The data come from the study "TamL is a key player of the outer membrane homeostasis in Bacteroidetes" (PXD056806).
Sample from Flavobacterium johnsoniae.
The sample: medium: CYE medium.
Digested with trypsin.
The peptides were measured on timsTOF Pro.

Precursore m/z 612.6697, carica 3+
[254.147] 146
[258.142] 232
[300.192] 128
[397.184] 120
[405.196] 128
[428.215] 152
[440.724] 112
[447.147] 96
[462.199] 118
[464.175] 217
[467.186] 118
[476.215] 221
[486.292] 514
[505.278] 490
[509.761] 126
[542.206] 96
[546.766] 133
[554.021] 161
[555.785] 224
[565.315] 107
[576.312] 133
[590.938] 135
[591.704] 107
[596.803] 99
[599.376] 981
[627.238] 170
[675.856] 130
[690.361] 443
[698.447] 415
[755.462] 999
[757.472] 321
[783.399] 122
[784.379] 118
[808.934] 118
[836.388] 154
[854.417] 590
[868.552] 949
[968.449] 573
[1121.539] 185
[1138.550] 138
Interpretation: KAAAYANYDLGVLPIEK
Chance of being right: 99%
Next best: nothing close
Mods: none
Formula: C85H134N20O25
Monoisotopic mass: 1834.9829 Da
Share of listed intensity explained: 68%
Bonds covered: 8 of 16
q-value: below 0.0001
Source protein: Fumarate hydratase class II (fumC, A0A1J7CDX7)
Residues: 53-69
Organism: Flavobacterium johnsoniae
Measured neutral mass: 1834.987 Da
Stretches of unproven order: K1-Y5, Y8-D9, P14-K17
Annotated peaks: b3-NH3 (254.147), y2-H2O (258.142), y5 2+ (300.192), int(ANYD) (464.175), b9-NH3 2+ (476.215), y4 (486.292), b5 (505.278), y10-NH3 2+ (565.315), b6 (576.312), y5 (599.376), b13 2+ (675.856), b7 (690.361), y6 (698.447), y7 (755.462), b8-NH3 (836.388), y8 (868.552), b9 (968.449), b11-NH3 (1121.539), b11 (1138.550)